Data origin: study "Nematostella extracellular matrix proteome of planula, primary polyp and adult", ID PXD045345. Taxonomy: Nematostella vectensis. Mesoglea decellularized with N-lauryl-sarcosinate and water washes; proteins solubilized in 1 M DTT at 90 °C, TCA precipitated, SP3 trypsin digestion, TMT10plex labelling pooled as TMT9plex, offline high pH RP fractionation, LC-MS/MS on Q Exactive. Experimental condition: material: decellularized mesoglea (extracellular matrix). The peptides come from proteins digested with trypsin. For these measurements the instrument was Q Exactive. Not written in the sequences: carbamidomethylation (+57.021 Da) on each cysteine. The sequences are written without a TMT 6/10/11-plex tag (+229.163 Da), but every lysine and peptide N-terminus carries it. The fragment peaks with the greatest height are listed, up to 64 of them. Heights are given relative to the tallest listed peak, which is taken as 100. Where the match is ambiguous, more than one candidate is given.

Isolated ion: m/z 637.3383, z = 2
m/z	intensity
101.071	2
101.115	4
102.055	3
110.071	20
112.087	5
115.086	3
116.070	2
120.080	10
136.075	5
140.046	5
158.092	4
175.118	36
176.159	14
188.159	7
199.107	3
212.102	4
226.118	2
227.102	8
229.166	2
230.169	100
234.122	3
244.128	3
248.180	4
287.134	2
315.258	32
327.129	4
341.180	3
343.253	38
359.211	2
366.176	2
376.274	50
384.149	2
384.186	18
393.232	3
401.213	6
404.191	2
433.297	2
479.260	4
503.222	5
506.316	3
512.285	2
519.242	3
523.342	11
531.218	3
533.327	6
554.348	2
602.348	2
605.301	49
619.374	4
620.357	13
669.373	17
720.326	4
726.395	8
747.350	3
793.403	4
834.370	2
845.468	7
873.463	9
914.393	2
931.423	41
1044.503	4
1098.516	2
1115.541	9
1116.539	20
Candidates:
* LPNDGFPER (near certain)
Molecular formula: C54[13C]4H89N14[15N]O17; Intensity explained: 64%; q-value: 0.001; Source protein: Staphylococcal nuclease domain-containing protein 1 (NEMVEDRAFT_v1g183195, A7RXU0); Location: 419-427; Organism: Nematostella vectensis; Order taken from the database: P7-E8
Identified fragments: 175.118: y1 | 401.213: y3 | 605.301: y5 | 720.326: y6 | 834.370: y7 | 931.423: y8 | 343.253: b1 | 554.348: b3 | 669.373: b4 | 726.395: b5 | 873.463: b6 | 158.092: y1-NH3 | 287.134: y2-NH3 | 384.186: y3-NH3 | 914.393: y8-NH3 | 315.258: a1 | 845.468: a6 | 199.107: int(PE-CO) | 212.102: int(PN) | 227.102: int(PE) | 327.129: int(PND) | 384.149: int(PNDG) | 531.218: int(PNDGF) | 102.055: immonium E | 112.087: immonium R-NH3 | 120.080: immonium F | 230.169: tag ion